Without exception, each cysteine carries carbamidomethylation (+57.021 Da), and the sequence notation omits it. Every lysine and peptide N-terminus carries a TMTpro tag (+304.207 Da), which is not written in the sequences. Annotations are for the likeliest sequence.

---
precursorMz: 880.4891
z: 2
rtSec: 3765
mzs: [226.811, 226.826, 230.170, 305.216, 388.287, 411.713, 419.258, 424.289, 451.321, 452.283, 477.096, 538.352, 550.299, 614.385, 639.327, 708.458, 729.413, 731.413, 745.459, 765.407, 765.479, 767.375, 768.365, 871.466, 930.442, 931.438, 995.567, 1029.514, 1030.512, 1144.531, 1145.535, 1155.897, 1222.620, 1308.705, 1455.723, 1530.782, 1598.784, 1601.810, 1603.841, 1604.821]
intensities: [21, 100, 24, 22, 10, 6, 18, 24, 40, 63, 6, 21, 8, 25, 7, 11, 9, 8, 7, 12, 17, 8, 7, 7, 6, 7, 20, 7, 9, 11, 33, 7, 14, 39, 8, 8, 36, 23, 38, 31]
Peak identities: 451.321 y1, 538.352 y2, 708.458 y4, 765.479 y5, 995.567 y7, 1308.705 y10, 452.283 b1, 765.407 b4, 1222.620 b9, 424.289 a1, 305.216 whole tag
Rank 1: FPTDTEGGLSK
Probability correct: 99%
Precursor error: -0.7 ppm | Share of listed intensity explained: 37% | Backbone bonds with an ion: 6 of 10 | Protein match: Ribonuclease 3 (rnc, Q6MLR5) | Protein positions: 66-76 | Measured neutral mass: 1758.964 Da | Order not fixed by the main ion series: P2-D4, T5-E6, G8-L9

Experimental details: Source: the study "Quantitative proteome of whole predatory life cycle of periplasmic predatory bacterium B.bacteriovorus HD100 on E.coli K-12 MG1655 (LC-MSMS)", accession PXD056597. Sample organism: Bdellovibrio bacteriovorus HD100. The sample: strain: HD100 and K-12 MG1655; material: cell pellet; genotype: wild type; medium: Ca/HEPES buffer. Proteins were proteolysed with trypsin. The mass spectrometer used for acquisition was Orbitrap Fusion Lumos.